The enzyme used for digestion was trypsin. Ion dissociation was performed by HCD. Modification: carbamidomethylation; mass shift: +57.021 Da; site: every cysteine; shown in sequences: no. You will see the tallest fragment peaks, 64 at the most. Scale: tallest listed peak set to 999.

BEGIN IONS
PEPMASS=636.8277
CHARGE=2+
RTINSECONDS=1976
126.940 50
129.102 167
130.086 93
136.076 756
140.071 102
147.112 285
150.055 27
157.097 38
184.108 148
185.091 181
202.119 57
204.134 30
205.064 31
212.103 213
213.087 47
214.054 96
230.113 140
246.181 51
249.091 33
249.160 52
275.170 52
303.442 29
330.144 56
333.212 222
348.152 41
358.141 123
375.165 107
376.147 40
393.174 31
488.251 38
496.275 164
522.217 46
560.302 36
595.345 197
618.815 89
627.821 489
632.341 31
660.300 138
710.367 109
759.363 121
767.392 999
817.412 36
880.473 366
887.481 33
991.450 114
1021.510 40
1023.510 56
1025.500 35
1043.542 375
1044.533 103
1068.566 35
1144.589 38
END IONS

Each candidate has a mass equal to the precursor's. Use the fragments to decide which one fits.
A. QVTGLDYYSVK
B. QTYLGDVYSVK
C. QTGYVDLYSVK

The answer is B.

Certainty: 0.99
Marked peaks: 129.10 -> y1-H2O, 130.09 -> y1-NH3, 136.08 -> immonium Y, 147.11 -> y1, 202.12 -> a2, 212.10 -> b2-H2O, 213.09 -> b2-NH3, 230.11 -> b2, 246.18 -> y2, 333.21 -> y3, 375.17 -> b3-H2O, 376.15 -> b3-NH3, 393.17 -> b3, 488.25 -> b4-H2O, 496.28 -> y4, 595.35 -> y5, 627.82 -> precursor-H2O++, 660.30 -> b6-H2O, 710.37 -> y6, 759.36 -> b7-H2O, 767.39 -> y7, 880.47 -> y8, 1043.54 -> y9, 1144.59 -> y10